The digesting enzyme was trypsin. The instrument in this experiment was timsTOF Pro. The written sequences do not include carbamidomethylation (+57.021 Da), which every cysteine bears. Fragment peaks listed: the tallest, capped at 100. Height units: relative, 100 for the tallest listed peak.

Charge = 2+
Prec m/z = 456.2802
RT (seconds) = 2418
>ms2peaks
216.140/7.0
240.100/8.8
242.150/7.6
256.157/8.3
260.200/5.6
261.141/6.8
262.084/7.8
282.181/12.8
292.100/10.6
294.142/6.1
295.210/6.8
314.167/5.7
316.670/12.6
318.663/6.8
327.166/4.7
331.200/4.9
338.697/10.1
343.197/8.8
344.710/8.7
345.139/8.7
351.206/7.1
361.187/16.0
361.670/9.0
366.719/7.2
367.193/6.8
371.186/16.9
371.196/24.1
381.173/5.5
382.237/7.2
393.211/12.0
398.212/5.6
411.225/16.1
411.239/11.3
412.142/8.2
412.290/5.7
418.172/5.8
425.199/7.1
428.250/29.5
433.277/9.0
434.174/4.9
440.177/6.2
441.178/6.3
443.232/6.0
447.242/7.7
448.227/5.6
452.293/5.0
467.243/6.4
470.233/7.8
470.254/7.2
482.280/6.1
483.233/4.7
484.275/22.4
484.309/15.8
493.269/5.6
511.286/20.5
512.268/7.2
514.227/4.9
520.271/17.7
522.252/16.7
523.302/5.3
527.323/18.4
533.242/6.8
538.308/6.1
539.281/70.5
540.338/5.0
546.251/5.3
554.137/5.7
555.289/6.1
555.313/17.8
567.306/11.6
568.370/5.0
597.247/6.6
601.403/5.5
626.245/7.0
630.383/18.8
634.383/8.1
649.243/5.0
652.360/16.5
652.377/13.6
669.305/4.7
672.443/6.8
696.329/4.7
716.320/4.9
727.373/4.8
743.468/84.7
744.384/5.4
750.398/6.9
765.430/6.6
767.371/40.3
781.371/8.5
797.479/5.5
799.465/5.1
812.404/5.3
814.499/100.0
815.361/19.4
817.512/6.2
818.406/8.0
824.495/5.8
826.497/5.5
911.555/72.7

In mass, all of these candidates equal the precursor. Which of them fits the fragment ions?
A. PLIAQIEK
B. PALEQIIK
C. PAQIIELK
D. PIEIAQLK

Option B.

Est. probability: 0.99
Annotated peaks: y2 260.20, b3 282.18, b4-H2O 393.21, b4 411.23, internal LEQI 484.28, y4-NH3 484.31, a5 511.29, b5-NH3 522.25, b5 539.28, y5 630.38, b6 652.36, y6 743.47, y7-NH3 797.48, y7 814.50, p 911.56